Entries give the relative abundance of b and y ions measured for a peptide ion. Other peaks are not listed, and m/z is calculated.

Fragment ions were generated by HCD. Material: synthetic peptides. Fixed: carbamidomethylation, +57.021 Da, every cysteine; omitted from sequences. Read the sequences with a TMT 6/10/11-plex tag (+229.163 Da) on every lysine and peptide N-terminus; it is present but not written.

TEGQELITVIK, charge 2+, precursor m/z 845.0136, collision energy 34
331.22;26 = b1
376.28;100 = y1
460.26;48 = b2
489.36;61 = y2
517.28;12 = b3
588.43;27 = y3
645.34;25 = b4
689.48;65 = y4
774.38;59 = b5
802.56;34 = y5
887.47;58 = b6
915.64;23 = y6
1000.55;49 = b7
1044.69;15 = y7
1101.60;25 = b8
1172.75;5 = y8
1200.67;20 = b9
1229.77;15 = y9
1313.75;16 = b10
1358.81;8 = y10

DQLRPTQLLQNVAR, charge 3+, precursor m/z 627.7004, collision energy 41
175.12;100 = y1
246.16;12 = y2
345.20;56 = b1
371.72;16 = b4²⁺
420.25;4 = b5²⁺
459.27;16 = y4
470.77;5 = b6²⁺
473.26;66 = b2
534.80;52 = b7²⁺
586.34;26 = b3
587.33;32 = y5
591.35;60 = b8²⁺
647.89;46 = b9²⁺
648.38;33 = y11²⁺
700.41;46 = y6
704.92;5 = y12²⁺
711.92;54 = b10²⁺
742.44;5 = b4
768.94;90 = b11²⁺
813.49;29 = y7
818.47;6 = b12²⁺
853.99;9 = b13²⁺
940.54;4 = b6
941.55;18 = y8
1042.60;12 = y9
1068.60;3 = b7
1139.65;59 = y10
1181.68;5 = b8
1294.77;5 = b9
1295.75;2 = y11

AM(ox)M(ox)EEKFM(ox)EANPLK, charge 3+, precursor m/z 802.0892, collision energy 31
301.21;17 = b1
376.28;50 = y1
586.41;100 = y3
700.46;50 = y4
771.49;33 = y5
776.45;17 = y9²⁺
817.39;17 = b9²⁺
852.91;17 = b10²⁺
909.93;33 = b11²⁺

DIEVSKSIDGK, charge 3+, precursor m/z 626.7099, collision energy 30
345.20;31 = b1
376.28;12 = y1
433.30;91 = y2
458.28;8 = b2
548.32;20 = y3
565.84;24 = b6²⁺
587.32;19 = b3
596.87;18 = y7²⁺
609.36;22 = b7²⁺
646.40;30 = y8²⁺
661.41;8 = y4
665.90;20 = b8²⁺
686.39;8 = b4
710.92;13 = y9²⁺
723.42;100 = b9²⁺
748.44;8 = y5
751.93;4 = b10²⁺
767.47;20 = y10²⁺

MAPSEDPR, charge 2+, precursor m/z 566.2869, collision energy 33
175.12;4 = y1
272.17;100 = y2
361.21;5 = b1
432.25;10 = b2
745.38;2 = b5
860.40;57 = b6

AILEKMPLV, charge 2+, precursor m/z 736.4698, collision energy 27
301.21;19 = b1
328.22;16 = y3
414.29;21 = b2
459.26;5 = y4
507.34;17 = b5²⁺
527.38;12 = b3
572.86;100 = b6²⁺
621.39;10 = b7²⁺
656.42;14 = b4
677.93;93 = b8²⁺
816.52;13 = y5
945.56;8 = y6
1013.68;5 = b5
1058.65;14 = y7
1144.72;9 = b6
1171.73;8 = y8

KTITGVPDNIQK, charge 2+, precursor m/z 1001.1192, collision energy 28
376.28;44 = y1
504.33;36 = y2
587.43;46 = b1
617.42;9 = y3
635.89;7 = b8²⁺
688.48;15 = b2
692.91;7 = b9²⁺
731.46;95 = y4
749.46;7 = b10²⁺
801.56;23 = b3
902.61;22 = b4
943.54;100 = y6
959.63;11 = b5
1042.61;8 = y7
1058.70;76 = b6
1099.63;13 = y8
1200.68;14 = y9
1270.78;43 = b8
1313.76;7 = y10
1384.82;5 = b9
1414.81;14 = y11
1497.90;8 = b10
1625.96;6 = b11

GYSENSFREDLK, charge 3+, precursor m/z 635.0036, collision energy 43
287.19;53 = b1
376.28;95 = y1
445.27;4 = y5²⁺
450.26;49 = b2
489.36;100 = y2
518.80;4 = y6²⁺
537.29;46 = b3
562.32;12 = y7²⁺
585.79;4 = b8²⁺
604.39;26 = y3
619.34;9 = y8²⁺
666.33;55 = b4
707.83;20 = b10²⁺
727.38;2 = y10²⁺
733.43;27 = y4
780.37;34 = b5
867.40;20 = b6
1014.47;7 = b7

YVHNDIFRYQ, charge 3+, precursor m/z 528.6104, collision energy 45
147.08;7 = y1
310.14;9 = y2
315.18;12 = b3²⁺
372.21;9 = b4²⁺
393.23;100 = b1
421.21;8 = y6²⁺
429.72;17 = b5²⁺
466.24;5 = y3
486.26;1 = b6²⁺
492.30;72 = b2
613.31;15 = y4
629.36;4 = b3
726.39;10 = y5
841.42;5 = y6
955.46;4 = y7

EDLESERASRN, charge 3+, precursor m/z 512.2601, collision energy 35
133.06;1 = y1
302.17;3 = y5²⁺
359.21;2 = b1
376.19;1 = y3
410.21;10 = y7²⁺
447.23;4 = y4
474.24;100 = b2
531.27;12 = y9²⁺
544.77;2 = b7²⁺
587.32;10 = b3
588.78;1 = y10²⁺
623.81;2 = b9²⁺
716.37;10 = b4
803.40;2 = b5
932.44;1 = b6

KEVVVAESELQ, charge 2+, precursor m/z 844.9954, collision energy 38
147.08;49 = y1
260.16;30 = y2
507.34;99 = b5²⁺
542.86;80 = b6²⁺
587.43;12 = b1
607.38;100 = b7²⁺
650.90;63 = b8²⁺
715.42;41 = b9²⁺
716.47;18 = b2
771.96;3 = b10²⁺
815.54;24 = b3
914.61;30 = b4
1013.68;21 = b5
1084.71;12 = b6
1213.76;10 = b7
1300.79;5 = b8
1429.83;5 = b9